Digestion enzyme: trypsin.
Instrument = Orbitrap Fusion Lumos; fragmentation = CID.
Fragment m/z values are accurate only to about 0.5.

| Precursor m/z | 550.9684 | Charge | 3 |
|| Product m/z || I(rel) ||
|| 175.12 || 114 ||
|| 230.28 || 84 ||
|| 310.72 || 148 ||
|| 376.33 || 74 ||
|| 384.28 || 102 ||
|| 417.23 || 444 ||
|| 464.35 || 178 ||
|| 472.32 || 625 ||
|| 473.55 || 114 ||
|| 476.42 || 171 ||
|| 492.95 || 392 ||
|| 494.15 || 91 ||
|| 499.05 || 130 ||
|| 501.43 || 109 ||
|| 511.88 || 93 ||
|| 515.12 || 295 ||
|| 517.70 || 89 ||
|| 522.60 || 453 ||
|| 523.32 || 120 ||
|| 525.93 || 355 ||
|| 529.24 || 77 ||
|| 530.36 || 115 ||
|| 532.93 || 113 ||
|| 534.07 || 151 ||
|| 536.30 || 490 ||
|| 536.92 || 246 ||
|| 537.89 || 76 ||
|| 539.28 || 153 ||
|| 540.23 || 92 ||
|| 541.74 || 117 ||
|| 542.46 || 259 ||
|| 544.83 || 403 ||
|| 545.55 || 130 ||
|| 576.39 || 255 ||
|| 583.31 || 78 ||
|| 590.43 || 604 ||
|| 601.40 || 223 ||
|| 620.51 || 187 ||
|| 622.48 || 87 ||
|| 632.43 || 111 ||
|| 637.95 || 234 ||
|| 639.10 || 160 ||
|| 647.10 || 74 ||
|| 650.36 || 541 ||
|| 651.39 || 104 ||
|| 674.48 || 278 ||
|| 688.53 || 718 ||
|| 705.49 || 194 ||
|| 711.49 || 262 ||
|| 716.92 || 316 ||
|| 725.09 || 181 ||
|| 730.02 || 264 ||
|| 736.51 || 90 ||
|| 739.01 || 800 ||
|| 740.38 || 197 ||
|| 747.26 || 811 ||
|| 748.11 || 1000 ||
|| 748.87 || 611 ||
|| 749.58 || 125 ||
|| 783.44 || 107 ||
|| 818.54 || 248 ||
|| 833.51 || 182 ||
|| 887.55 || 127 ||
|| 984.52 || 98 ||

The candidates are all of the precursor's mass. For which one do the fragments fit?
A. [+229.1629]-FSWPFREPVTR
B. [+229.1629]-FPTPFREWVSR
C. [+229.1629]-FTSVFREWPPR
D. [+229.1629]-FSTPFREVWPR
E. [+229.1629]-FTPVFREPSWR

A; [+229.1629]-FSWPFREPVTR. Ion matches (b and y): 13 for A, 4 for B, 4 for C, 4 for D and 6 for E.

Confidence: confident
Assignments: 175.12: y1, 464.35: b2, 472.32: y4, 501.43: y8^2, 525.93: b6^2, 583.31: y5-H2O, 590.43: b7^2, 601.40: y5, 632.43: b3-H2O, 637.95: y10^2, 650.36: b3, 651.39: b3 M+1, 688.53: b9^2, 730.02: b10-H2O^2, 739.01: b10^2, 747.26: b4